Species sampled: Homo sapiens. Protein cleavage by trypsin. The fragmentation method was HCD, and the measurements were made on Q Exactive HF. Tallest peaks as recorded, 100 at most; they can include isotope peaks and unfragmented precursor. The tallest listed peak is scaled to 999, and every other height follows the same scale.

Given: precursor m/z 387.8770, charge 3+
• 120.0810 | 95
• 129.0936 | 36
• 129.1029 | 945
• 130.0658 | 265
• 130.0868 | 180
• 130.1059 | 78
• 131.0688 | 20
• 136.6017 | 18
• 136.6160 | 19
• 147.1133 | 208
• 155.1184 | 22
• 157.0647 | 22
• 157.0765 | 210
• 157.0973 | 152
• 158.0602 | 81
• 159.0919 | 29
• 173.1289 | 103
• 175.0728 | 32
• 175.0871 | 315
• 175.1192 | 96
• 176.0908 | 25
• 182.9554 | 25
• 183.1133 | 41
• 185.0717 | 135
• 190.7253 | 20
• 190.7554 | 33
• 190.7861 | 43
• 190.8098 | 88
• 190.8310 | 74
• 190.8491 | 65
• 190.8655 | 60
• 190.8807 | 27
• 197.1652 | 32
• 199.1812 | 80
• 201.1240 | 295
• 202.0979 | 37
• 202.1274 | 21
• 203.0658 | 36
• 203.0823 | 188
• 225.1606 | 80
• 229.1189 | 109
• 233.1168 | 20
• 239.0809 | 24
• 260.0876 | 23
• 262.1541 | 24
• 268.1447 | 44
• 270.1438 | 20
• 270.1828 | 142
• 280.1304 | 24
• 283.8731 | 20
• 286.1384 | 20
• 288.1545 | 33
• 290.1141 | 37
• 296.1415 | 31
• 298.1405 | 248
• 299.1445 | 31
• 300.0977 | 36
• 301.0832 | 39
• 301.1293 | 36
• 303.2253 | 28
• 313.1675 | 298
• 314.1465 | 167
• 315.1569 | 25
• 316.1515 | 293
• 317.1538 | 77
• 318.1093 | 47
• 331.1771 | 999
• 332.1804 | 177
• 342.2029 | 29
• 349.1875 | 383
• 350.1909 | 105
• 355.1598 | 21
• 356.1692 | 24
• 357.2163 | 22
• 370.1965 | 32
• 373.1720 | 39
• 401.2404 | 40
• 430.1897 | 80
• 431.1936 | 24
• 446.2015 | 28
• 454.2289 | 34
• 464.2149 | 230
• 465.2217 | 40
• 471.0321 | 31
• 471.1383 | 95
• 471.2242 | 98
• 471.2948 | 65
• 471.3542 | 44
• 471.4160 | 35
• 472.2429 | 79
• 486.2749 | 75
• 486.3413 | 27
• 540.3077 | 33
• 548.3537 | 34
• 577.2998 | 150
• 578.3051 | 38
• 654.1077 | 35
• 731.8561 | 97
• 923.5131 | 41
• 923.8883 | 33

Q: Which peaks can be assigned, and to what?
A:
m/z 147.1133: y1 +K
m/z 349.1875: y2 +W[+15.9949]
m/z 464.2149: y3 +D
m/z 577.2998: y4 +L
m/z 157.0973: b2 +GV
m/z 270.1828: b3 +I
m/z 357.2163: b4 +S
m/z 472.2429: b5 +D
m/z 130.0868: y1-NH3
m/z 331.1771: y2-H2O
m/z 446.2015: y3-H2O
m/z 454.2289: b5-H2O
m/z 129.1029: a2
m/z 298.1405: int ISD-H2O
m/z 316.1515: int ISD
m/z 342.2029: int DIL
m/z 431.1936: int LDW[+15.9949]
m/z 159.0919: imm(W)
m/z 130.1059: a2 13C
m/z 299.1445: int ISD-H2O 13C
m/z 317.1538: int ISD 13C
m/z 332.1804: y2-H2O 13C
m/z 350.1909: y2 13C
m/z 465.2217: y3 13C
m/z 578.3051: y4 13C

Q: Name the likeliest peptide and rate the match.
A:
  GVISDILDW[+15.9949]K, good, 90%

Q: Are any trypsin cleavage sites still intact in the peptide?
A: None.

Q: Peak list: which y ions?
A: y1, y2, y3 and y4.